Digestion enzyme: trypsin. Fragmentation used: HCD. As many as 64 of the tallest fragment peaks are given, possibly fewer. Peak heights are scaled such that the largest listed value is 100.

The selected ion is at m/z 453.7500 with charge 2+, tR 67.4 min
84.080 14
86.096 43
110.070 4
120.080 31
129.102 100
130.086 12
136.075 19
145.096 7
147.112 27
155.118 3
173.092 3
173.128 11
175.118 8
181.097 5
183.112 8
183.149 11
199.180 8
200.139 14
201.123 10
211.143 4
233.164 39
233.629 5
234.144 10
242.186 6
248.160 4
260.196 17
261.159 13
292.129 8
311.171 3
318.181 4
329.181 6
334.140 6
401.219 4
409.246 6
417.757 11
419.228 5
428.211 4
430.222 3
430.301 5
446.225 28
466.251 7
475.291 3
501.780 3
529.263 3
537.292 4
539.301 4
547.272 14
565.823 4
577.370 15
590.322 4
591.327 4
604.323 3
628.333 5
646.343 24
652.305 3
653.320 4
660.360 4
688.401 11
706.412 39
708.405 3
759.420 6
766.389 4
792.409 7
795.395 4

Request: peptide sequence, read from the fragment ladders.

Precursor at m/z 453.7500 and 2+, hence neutral mass 905.485 Da.

y series, read from the C-terminus, beginning at water plus a proton (19.018):
y1 147.112: +128.094 = K
y2 234.144: +87.032 = S
y4 446.225: +212.081 = a gap (could be D + P, in either order)
y5 547.272: +101.047 = T
y6 646.343: +99.071 = V
y7 759.420: +113.077 = L/I
Interval from the last y ion to the full peptide (MH+): 147.07 = F

Result: FLVT[212.081]SK, incomplete where a mass is shown. L = Leu or Ile.

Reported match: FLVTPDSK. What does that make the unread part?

Gap 212.081 -> PD (212.080)
The peptide's calculated mass is 905.486 Da.

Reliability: confident
Peak annotations: 129.102 (y1-H2O+) | 86.096 (L/I immonium) | 233.164 (a2+) | 120.080 (F immonium) | 446.225 (y4+) | 147.112 (y1+) | 646.343 (y6+) | 547.272 (y5+) | 84.080 (K-NH3 immonium) | 261.159 (b2+) | 130.086 (y1-NH3+) | 234.144 (y2+) | 759.420 (y7+) | 628.333 (y6-H2O+) | 428.211 (y4-H2O+) | 529.263 (y5-H2O+)